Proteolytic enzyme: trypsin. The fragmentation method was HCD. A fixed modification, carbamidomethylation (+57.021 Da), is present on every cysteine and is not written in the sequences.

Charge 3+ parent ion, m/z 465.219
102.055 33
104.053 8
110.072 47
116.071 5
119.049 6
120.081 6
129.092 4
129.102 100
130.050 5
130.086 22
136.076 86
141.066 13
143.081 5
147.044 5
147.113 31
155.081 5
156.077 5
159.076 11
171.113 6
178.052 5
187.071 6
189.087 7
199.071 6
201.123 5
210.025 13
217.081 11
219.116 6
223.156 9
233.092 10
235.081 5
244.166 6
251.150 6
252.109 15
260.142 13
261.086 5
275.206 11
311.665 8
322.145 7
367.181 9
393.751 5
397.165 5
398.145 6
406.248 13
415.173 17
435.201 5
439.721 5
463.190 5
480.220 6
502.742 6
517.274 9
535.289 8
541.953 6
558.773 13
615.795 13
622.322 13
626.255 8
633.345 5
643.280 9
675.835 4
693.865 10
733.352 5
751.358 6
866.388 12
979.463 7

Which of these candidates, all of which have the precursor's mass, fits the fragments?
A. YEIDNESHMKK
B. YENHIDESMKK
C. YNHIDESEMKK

C, YNHIDESEMKK. b and y ions with a match: 4 for A, 6 for B and 14 for C.

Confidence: confident, 99%
Peak assignments:
102.055 → Imm-E
104.053 → Imm-M
110.072 → Imm-H
129.102 → y1-H2O
130.086 → y1-NH3
136.076 → Imm-Y
147.113 → y1
189.087 → int ES-CO
199.071 → int ES-H2O
217.081 → int ES
223.156 → int HI-CO
251.150 → int HI
252.109 → int NH
260.142 → int MK
261.086 → b2-NH3
275.206 → y2
311.665 → y5++
322.145 → b5++
367.181 → y6-H2O++
397.165 → b3-H2O
398.145 → b3-NH3
406.248 → y3
415.173 → b3
480.220 → int NHID
517.274 → y4-H2O
535.289 → y4
558.773 → y9++
615.795 → y10++
622.322 → y5
626.255 → b5-NH3
643.280 → b5
733.352 → y6-H2O
751.358 → y6
866.388 → y7
979.463 → y8